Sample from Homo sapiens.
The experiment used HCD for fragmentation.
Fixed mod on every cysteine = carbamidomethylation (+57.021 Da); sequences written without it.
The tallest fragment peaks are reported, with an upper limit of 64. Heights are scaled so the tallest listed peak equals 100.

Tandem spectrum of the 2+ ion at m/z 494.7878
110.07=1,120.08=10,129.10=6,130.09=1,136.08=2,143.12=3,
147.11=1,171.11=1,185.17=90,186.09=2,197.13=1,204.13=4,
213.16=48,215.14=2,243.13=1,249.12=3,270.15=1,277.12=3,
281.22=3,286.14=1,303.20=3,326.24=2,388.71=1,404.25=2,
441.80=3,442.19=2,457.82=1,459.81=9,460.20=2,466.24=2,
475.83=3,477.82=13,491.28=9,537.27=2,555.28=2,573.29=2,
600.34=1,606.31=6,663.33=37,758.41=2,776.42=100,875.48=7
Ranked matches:
#1 IVIGDSTVGK: 99%
PTMs: none | Molecular formula: C43H77N11O15 | Monoisotopic mass: 987.5601 Da | Explained intensity: 82% | Bond coverage: 9 of 9 | Precursor neutral mass: 987.561 Da | Order taken from the database: none
Assignments:
  129.10 y1-H2O
  130.09 y1-NH3
  143.12 int IG-CO
  147.11 y1
  171.11 int IG
  185.17 a2
  204.13 y2
  213.16 b2
  286.14 int IGD
  303.20 y3
  326.24 b3
  388.71 y8++
  404.25 y4
  491.28 y5
  606.31 y6
  663.33 y7
  758.41 y8-H2O
  776.42 y8
  875.48 y9